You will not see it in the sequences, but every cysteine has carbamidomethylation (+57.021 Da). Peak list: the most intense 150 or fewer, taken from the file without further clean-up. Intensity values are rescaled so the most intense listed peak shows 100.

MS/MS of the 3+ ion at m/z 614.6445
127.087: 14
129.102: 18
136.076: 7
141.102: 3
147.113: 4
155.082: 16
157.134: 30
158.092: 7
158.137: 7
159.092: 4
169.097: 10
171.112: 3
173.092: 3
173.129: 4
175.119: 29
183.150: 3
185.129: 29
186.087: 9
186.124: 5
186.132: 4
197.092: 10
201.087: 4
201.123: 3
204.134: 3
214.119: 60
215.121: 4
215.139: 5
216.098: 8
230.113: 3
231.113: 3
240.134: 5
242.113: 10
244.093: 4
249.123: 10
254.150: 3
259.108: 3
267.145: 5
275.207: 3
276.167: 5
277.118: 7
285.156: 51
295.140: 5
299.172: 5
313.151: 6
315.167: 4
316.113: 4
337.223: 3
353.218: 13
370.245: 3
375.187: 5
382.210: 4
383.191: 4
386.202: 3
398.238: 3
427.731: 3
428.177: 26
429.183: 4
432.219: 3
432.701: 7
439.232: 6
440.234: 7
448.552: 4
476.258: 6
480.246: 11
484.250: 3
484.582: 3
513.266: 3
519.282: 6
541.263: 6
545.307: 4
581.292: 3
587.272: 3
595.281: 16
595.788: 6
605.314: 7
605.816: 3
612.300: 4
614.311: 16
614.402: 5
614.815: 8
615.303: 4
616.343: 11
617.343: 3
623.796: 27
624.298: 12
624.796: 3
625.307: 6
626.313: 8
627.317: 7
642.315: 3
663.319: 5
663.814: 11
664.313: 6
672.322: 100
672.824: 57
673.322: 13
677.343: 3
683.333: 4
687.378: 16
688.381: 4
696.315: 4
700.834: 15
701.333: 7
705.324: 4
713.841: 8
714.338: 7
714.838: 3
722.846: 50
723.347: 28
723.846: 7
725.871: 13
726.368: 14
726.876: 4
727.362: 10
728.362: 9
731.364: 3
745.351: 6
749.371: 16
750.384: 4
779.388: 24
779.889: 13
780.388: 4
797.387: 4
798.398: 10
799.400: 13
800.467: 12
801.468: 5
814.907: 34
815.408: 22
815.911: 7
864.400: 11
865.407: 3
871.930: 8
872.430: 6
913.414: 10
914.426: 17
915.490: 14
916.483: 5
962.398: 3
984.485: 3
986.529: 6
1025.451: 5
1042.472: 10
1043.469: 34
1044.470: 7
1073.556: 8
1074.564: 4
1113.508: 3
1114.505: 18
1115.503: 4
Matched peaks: 175.119 = y1 +R; 519.282 = y4 +GMR; 749.371 = y6 +TE; 375.187 = y6(2+); 864.400 = y7 +D; 432.701 = y7(2+); 595.281 = y10(2+) +PID; 623.796 = y11(2+) +G; 672.322 = y12(2+) +P; 722.846 = y13(2+) +T; 779.388 = y14(2+) +I; 814.907 = y15(2+) +A; 871.930 = y16(2+) +N; 214.119 = b2 +VN; 285.156 = b3 +A; 398.238 = b4 +I; 158.092 = y1-NH3; 731.364 = y6-H2O; 962.398 = y8-NH3; 663.319 = y12-H2O(2+); 663.814 = y12-NH3(2+); 713.841 = y13-H2O(2+); 197.092 = b2-NH3; 267.145 = b3-H2O; 186.124 = a2; 370.245 = a4; 127.087 = PG-CO internal; 155.082 = PG internal; 157.134 = AI-CO internal; 185.129 = AI internal; 186.087 = NA internal; 215.139 = IT internal; 299.172 = NAI internal; 383.191 = GPID internal; 480.246 = PGPID internal; 158.137 = AI-CO internal 13C; 186.132 = AI internal 13C; 215.121 = b2 13C; 595.788 = y10(2+) 13C; 624.298 = y11(2+) 13C; 624.796 = y11(2+) 13C2; 664.313 = y12-NH3(2+) 13C; 672.824 = y12(2+) 13C; 673.322 = y12(2+) 13C2; 714.338 = y13-H2O(2+) 13C; 714.838 = y13-H2O(2+) 13C2; 723.347 = y13(2+) 13C; 723.846 = y13(2+) 13C2; 779.889 = y14(2+) 13C; 780.388 = y14(2+) 13C2; 815.408 = y15(2+) 13C; 815.911 = y15(2+) 13C2; 865.407 = y7 13C; 872.430 = y16(2+) 13C
Best hit: VNAITPGPIDDTEGMRR, probability 0.99
Calculated monoisotopic mass: 1840.9101 Da; Explained intensity: 56%; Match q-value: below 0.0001; Stretches of unproven order: P8-D10, T12-E13, G14-R16

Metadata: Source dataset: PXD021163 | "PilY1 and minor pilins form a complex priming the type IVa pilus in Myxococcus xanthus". The specimen is from Myxococcus xanthus DK 1622. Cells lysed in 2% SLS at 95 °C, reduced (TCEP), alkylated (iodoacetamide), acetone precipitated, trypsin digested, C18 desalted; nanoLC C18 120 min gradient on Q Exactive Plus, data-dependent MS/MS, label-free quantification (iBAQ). Sample details: strain: DK1622 derivative. The protease here was trypsin.